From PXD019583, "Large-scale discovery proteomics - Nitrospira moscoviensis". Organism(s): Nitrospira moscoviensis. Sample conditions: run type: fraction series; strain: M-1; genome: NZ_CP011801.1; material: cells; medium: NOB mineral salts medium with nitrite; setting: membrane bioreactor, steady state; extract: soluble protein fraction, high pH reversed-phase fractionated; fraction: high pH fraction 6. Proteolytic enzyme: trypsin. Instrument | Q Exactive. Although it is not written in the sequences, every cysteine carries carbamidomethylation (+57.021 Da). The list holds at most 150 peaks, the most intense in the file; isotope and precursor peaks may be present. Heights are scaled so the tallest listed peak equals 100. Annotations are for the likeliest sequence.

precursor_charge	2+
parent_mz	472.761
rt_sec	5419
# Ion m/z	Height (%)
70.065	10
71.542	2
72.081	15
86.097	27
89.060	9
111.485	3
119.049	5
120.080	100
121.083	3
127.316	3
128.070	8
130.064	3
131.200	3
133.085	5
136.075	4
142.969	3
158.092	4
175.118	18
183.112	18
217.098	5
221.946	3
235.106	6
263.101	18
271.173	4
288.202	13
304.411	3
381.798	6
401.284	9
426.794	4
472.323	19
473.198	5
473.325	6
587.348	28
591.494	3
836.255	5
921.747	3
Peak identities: y1 = 175.12, y2 = 288.20, y3 = 401.28, y5 = 587.35, y1-NH3 = 158.09, y2-NH3 = 271.17, a2 = 183.11, internal FD-CO = 235.11, internal FD = 263.10, imm V = 72.08, imm L/I = 86.10, imm F = 120.08, imm F M+1 = 121.08
Interpretation: [Gln->pyro-Glu]-QVFDALLR
Assignment confidence: good, 95%
Formula: C44H69N11O12; Calculated mass: 943.5127 Da; Intensity explained: 68%; Bond coverage: 4 of 7; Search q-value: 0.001; From protein: Histidinol-phosphate aminotransferase (hisC, A0A0K2G736); Residues: 316-323; Organism: Nitrospira moscoviensis; Precursor neutral mass: 943.507 Da; Order not fixed by the main ion series: Q1-F3, D4-A5